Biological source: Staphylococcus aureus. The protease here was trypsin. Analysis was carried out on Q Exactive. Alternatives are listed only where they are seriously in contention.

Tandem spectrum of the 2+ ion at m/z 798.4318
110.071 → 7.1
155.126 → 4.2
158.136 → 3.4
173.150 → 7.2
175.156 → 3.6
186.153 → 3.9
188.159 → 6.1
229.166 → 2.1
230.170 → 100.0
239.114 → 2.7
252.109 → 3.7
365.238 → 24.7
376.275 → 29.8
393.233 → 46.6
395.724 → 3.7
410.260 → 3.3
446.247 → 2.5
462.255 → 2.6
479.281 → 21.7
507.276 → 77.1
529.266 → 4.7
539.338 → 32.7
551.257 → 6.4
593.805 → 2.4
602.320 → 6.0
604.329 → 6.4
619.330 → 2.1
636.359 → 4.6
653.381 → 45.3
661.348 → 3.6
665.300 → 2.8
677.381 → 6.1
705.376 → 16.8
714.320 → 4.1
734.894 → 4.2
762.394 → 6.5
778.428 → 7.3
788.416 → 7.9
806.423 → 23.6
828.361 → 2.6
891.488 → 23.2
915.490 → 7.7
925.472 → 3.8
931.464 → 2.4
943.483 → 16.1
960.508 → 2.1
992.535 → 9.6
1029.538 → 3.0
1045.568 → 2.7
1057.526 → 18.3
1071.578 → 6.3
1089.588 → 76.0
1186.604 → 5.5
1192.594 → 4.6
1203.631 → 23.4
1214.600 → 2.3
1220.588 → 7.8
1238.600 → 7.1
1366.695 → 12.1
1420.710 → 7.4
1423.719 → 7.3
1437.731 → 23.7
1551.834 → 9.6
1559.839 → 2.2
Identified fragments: 376.28 y1 +K(+229.16) | 539.34 y2 +Y | 653.38 y3 +N | 395.72 y4²⁺ +H | 891.49 y5 +T | 446.25 y5²⁺ | 992.54 y6 +T | 1089.59 y7 +P | 1203.63 y8 +N | 602.32 y8²⁺ | 393.23 b1 +(+229.16)-Y | 507.28 b2 +N | 604.33 b3 +P | 705.38 b4 +T | 806.42 b5 +T | 943.48 b6 +H | 1057.53 b7 +N | 529.27 b7²⁺ | 1220.59 b8 +Y | 636.36 y3-NH3 | 1071.58 y7-H2O | 1186.60 y8-NH3 | 593.81 y8-NH3²⁺ | 788.42 b5-H2O | 925.47 b6-H2O | 365.24 a1 | 479.28 a2 | 677.38 a4 | 778.43 a5 | 915.49 a6 | 1192.59 a8 | 239.11 internal TH | 252.11 internal HN | 551.26 internal PTTHN | 714.32 internal PTTHNY | 110.07 Imm-H | 230.17 whole tag
Plausible peptides:
1. (+229.16)-YNPTTHNYK(+229.16): 0.99
Modified residues: a TMT 6/10/11-plex tag on the N-terminus and a TMT 6/10/11-plex tag on K9
Elemental formula: C67[13C]8H112N16[15N]2O20
Monoisotopic mass: 1594.8509 Da
Mass error: -1.2 ppm
Bonds covered: 8 of 8